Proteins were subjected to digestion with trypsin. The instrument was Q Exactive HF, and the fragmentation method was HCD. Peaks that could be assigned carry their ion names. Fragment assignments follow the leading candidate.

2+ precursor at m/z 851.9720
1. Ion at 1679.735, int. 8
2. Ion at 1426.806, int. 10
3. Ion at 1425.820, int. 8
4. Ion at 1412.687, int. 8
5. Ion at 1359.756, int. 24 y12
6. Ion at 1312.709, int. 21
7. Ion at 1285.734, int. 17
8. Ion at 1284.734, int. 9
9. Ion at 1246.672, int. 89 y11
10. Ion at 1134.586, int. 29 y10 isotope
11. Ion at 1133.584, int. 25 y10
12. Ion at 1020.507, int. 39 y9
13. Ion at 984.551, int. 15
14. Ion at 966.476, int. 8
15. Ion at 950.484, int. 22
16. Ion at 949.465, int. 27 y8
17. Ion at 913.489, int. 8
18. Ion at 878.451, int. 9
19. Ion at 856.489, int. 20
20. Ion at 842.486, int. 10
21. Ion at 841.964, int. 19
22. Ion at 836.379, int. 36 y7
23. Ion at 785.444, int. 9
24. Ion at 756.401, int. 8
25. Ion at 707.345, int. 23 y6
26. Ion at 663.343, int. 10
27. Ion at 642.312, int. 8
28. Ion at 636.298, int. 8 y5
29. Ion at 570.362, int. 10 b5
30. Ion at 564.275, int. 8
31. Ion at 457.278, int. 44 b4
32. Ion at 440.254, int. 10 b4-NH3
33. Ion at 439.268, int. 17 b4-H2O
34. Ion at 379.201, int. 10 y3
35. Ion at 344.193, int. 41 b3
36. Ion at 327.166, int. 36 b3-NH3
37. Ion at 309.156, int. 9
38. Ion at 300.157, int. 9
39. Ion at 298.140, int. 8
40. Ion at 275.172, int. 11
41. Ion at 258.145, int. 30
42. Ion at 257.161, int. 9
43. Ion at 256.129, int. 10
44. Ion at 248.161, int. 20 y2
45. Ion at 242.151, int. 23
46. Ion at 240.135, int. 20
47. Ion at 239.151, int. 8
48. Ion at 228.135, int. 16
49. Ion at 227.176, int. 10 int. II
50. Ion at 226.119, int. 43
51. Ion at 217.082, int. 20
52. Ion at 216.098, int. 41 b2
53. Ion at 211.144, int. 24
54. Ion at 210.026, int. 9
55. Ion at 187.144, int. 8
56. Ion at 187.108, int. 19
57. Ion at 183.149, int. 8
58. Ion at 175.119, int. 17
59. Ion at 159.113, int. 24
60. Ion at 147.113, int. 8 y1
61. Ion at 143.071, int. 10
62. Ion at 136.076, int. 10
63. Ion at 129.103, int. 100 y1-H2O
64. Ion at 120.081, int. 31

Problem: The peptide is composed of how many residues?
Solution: Residues: 15.

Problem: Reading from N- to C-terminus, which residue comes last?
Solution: Lysine, written K.

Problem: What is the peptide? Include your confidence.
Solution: TNKIILALEAEQMTK
Confidence: 99%
Alternatives: none

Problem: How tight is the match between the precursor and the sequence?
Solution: From the calculated m/z, 851.9740, an error of -2.4 ppm follows.

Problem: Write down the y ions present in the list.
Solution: y1, y2, y3, y5, y6, y7, y8, y9, y10, y11 and y12.

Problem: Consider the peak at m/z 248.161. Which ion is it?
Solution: You are looking at y2 at m/z 248.161, which corresponds to the last 2 residues (TK), charge 1+.